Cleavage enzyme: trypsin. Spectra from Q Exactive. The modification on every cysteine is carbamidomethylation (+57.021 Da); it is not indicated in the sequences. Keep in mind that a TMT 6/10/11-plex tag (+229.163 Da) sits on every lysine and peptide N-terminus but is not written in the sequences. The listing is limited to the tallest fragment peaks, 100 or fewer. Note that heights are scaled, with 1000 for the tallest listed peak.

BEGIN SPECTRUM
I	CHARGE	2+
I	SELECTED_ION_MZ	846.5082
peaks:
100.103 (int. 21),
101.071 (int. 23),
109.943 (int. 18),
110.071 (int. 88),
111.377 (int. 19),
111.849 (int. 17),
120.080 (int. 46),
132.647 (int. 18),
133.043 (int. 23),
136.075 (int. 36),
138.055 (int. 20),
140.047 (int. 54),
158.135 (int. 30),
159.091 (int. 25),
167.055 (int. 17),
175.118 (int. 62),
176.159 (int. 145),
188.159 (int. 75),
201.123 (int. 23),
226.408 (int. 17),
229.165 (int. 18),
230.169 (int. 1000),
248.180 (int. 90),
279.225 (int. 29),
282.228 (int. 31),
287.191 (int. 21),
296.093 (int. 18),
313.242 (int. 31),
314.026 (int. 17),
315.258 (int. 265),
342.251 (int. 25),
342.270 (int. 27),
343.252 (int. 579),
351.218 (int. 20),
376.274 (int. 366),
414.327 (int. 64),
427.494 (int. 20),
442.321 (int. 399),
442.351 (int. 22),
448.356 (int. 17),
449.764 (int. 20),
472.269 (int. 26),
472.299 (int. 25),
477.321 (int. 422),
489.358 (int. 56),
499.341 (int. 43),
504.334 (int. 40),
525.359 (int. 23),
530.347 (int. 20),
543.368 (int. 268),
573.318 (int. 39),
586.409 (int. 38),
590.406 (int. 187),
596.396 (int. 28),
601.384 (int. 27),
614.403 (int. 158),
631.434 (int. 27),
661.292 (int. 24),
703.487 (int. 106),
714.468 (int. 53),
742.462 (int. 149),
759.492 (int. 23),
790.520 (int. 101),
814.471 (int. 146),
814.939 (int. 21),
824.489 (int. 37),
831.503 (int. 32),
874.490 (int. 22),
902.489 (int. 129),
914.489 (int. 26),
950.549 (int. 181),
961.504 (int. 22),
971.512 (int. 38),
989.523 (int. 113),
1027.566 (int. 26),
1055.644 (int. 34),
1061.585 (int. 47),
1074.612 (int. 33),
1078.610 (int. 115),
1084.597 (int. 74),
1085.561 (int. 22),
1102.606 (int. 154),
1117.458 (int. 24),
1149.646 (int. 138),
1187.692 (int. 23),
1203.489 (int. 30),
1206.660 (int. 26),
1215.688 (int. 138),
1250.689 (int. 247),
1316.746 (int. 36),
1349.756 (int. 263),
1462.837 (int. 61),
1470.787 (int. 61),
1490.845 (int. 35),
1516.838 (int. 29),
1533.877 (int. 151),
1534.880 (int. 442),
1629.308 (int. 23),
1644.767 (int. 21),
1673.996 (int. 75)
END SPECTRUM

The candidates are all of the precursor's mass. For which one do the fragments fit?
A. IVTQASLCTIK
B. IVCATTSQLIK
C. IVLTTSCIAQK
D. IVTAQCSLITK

D fits best. Matches among the b and y ions: 13 for A, 7 for B, 7 for C and 20 for D.

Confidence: 99%
Labelled peaks: 101.071 [Q immonium], 133.043 [C(cam) immonium], 201.123 [internal-VT], 230.169 [tag ion], 315.258 [a(1)], 343.252 [b(1)], 376.274 [y(1)], 414.327 [a(2)], 442.321 [b(2)], 477.321 [y(2)], 525.359 [b(3)-H2O], 543.368 [b(3)], 586.409 [a(4)], 590.406 [y(3)], 596.396 [b(4)-H2O], 614.403 [b(4)], 703.487 [y(4)], 714.468 [a(5)], 742.462 [b(5)], 790.520 [y(5)], 902.489 [b(6)], 950.549 [y(6)], 971.512 [b(7)-H2O], 989.523 [b(7)], 1061.585 [y(7)-NH3], 1074.612 [a(8)], 1078.610 [y(7)], 1084.597 [b(8)-H2O], 1102.606 [b(8)], 1149.646 [y(8)], 1187.692 [a(9)], 1215.688 [b(9)], 1250.689 [y(9)], 1316.746 [b(10)], 1349.756 [y(10)]